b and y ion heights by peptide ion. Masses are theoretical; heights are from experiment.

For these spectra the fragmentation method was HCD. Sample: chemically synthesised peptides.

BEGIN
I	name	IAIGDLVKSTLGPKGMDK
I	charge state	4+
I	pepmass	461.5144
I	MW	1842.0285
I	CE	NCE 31
	147.1128 | 17 y1
	185.1284 | 43 b2
	262.1397 | 5 y2
	338.1783 | 6 y6 2+
	366.6891 | 9 y7 2+
	393.1802 | 1 y3
	420.9042 | 2 y12 3+
	423.2311 | 4 y8 2+
	450.2017 | 10 y4
	458.5989 | 7 y13 3+
	470.2609 | 3 b5
	473.7549 | 2 y9 2+
	496.9412 | 9 y14 3+
	515.9484 | 62 y15 3+
	517.2710 | 13 y10 2+
	553.6431 | 87 y16 3+
	566.3149 | 2 b17 3+
	577.3221 | 53 y17 3+
	581.3184 | 36 y11 2+
	630.8527 | 22 y12 2+
	675.3494 | 7 y6
	687.3947 | 14 y13 2+
	732.3709 | 17 y7
	744.9081 | 11 y14 2+
	773.4189 | 100 y15 2+
	829.9609 | 3 y16 2+
	845.4550 | 4 y8
	946.5026 | 4 y9
	1033.5347 | 13 y10
	1161.6296 | 6 y11
END

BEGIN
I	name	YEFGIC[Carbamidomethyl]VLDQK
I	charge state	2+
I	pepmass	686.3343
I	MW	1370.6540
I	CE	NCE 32
	147.1128 | 8 y1
	275.1714 | 33 y2
	293.1132 | 100 b2
	381.6944 | 2 y6 2+
	390.1983 | 35 y3
	438.2364 | 3 y7 2+
	440.1816 | 5 b3
	497.2031 | 9 b4
	503.2824 | 37 y4
	540.2813 | 6 y9 2+
	602.3508 | 21 y5
	610.2871 | 2 b5
	762.3815 | 63 y6
	875.4655 | 14 y7
	932.4870 | 50 y8
	1079.5554 | 53 y9
	1208.5980 | 6 y10
END

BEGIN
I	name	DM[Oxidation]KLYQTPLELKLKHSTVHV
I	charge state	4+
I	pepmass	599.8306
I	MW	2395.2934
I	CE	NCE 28
	118.0863 | 3 y1
	255.1452 | 9 y2
	263.0696 | 4 b2
	334.1596 | 1 b5 2+
	340.1797 | 8 y6 2+
	354.2136 | 1 y3
	391.1646 | 2 b3
	398.1889 | 5 b6 2+
	448.7128 | 7 b7 2+
	455.2613 | 1 y4
	468.6172 | 2 y12 3+
	497.2391 | 1 b8 2+
	500.9681 | 42 y13 3+
	504.2487 | 4 b4
	524.8167 | 2 y9 2+
	534.6506 | 5 y14 3+
	542.2933 | 4 y5
	577.3369 | 2 y15 3+
	581.3588 | 6 y10 2+
	645.8801 | 12 y11 2+
	667.3120 | 4 b5
	679.3522 | 6 y6
	702.4221 | 21 y12 2+
	712.0843 | 5 y18 3+
	750.9485 | 100 y13 2+
	760.4120 | 2 b19 3+
	795.3705 | 5 b6
	801.4723 | 10 y14 2+
	807.4471 | 2 y7
	865.5016 | 2 y15 2+
	896.4182 | 4 b7
	920.5312 | 1 y8
END